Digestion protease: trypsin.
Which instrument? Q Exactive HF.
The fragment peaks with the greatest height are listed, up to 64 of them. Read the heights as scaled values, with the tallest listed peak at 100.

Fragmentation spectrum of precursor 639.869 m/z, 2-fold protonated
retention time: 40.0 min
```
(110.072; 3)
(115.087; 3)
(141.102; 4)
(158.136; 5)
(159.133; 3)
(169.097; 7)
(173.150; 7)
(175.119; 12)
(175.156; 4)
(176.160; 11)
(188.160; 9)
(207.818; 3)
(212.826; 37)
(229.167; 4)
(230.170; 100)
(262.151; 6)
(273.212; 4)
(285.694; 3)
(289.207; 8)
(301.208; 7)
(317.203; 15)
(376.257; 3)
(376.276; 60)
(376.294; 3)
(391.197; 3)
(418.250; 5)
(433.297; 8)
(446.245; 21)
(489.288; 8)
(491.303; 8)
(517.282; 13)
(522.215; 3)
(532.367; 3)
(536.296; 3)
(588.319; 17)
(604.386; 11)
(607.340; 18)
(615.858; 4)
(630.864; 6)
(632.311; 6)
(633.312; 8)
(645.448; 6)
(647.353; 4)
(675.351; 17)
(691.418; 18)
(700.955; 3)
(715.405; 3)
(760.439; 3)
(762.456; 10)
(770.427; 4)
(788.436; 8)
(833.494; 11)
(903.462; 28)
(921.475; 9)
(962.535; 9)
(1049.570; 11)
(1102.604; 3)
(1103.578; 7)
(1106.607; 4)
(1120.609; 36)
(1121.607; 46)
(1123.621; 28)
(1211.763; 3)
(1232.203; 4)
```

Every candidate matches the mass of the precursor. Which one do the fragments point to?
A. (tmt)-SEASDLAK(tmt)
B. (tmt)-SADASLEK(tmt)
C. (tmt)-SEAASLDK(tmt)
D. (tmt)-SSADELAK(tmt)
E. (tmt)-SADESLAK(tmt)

Answer: C ((tmt)-SEAASLDK(tmt)).

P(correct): 99%
What each peak is: y1 +K(tmt) = 376.276, y2 +D = 491.303, y3 +L = 604.386, y4 +S = 691.418, y5 +A = 762.456, y6 +A = 833.494, y7 +E = 962.535, b1 +(tmt)-S = 317.203, b2 +E = 446.245, b3 +A = 517.282, b4 +A = 588.319, b5 +S = 675.351, b6 +L = 788.436, b7 +D = 903.462, b6-18 = 770.427, a1 = 289.207, a2 = 418.250, a3 = 489.288, a5 = 647.353, a6 = 760.439, precursor-18(2+) = 630.864, tag ion = 230.170